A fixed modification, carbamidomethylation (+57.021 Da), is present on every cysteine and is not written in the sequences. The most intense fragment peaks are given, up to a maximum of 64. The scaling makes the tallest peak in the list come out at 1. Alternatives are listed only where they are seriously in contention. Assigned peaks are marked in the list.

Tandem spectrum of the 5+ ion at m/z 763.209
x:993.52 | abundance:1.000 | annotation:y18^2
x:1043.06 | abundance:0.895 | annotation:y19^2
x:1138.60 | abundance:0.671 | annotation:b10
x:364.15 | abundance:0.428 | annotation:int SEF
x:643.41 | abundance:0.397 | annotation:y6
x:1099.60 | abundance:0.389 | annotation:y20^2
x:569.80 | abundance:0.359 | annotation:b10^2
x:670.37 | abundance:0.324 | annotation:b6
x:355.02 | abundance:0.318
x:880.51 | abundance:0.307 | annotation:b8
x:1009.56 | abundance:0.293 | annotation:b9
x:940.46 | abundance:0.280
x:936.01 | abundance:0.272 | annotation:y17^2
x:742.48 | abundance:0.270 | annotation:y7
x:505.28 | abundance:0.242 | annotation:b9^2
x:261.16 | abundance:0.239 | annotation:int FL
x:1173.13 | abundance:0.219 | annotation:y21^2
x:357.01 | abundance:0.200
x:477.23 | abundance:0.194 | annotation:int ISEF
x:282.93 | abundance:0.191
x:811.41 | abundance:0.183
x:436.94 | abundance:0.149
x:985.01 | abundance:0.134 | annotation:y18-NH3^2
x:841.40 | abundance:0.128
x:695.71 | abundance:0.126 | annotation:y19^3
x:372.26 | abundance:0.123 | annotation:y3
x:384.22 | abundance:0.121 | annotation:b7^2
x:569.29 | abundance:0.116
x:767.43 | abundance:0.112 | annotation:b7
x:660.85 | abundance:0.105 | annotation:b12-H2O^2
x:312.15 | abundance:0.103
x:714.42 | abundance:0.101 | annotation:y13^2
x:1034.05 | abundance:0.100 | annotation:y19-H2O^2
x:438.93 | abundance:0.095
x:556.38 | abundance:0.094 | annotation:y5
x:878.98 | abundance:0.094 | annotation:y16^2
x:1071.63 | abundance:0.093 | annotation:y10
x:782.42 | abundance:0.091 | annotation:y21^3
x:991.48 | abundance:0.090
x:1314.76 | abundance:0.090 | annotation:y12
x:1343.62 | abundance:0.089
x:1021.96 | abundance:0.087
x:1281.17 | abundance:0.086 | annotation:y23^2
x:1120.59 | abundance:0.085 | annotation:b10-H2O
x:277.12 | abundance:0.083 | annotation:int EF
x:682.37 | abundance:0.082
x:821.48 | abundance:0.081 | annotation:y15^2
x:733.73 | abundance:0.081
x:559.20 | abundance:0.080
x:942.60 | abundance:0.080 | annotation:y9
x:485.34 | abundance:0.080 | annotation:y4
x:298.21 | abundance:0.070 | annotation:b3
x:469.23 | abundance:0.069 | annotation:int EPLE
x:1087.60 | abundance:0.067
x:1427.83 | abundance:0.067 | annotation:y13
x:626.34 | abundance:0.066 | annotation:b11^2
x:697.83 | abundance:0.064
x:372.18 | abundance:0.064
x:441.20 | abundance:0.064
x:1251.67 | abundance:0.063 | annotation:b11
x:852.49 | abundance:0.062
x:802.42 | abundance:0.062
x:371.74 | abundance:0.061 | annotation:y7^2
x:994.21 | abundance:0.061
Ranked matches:
* VVVKDEPLEEISEFLVDNDDVLDKESIVSALKPK (confidence 0.99)
Bonds covered: 23 of 33; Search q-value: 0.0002; Neutral mass: 3811.009 Da; Order not fixed by the main ion series: K4-E6, S12-E13, D20-V21, D23-K24, S26-I27, K32-K34

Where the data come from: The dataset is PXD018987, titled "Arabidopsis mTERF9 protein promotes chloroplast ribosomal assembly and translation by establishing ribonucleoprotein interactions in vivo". Sample from Arabidopsis thaliana. Proteins were subjected to digestion with trypsin. The mass spectrometer used for acquisition was Q Exactive.